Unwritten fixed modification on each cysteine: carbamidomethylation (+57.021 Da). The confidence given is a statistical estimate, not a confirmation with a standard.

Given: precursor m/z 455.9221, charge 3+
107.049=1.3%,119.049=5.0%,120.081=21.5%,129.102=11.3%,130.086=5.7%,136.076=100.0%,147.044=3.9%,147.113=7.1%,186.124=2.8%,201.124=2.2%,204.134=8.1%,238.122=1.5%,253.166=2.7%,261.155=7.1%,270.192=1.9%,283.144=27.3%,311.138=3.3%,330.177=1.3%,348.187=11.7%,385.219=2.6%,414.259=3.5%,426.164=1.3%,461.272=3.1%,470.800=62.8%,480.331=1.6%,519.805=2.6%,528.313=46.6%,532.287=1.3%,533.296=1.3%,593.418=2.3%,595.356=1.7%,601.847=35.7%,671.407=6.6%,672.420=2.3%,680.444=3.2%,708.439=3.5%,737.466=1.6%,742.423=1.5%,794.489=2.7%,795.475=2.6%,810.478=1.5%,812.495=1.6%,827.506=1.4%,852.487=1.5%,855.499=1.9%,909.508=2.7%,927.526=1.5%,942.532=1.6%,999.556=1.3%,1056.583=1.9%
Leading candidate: YFDIRPIISGGK
Conf.: 99%
Formula: C64H100N16O17
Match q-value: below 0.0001
Organism: Nezara viridula
Fragment annotation:
120.081 F immonium
129.102 y1-H2O
130.086 y1-NH3
136.076 Y immonium
147.113 y1
186.124 y2-H2O
201.124 internal IS
204.134 y2
261.155 y3
270.192 internal IR
283.144 a2
311.138 b2
330.177 y4-H2O
348.187 y4
385.219 internal DIR
414.259 y8++
426.164 b3
461.272 y5
470.800 y9++
480.331 internal IRPI
519.805 y10-NH3++
528.313 y10++
532.287 internal FDIR
601.847 y11++
671.407 y7
810.478 y8-NH3
827.506 y8

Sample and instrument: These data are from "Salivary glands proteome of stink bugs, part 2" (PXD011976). Biological source: Nezara viridula. Sample details: material: salivary glands; sex and stage: mature female; extract: soluble protein extract, trypsin digest. Protease for the digest: trypsin. The instrument in this experiment was Q Exactive Plus.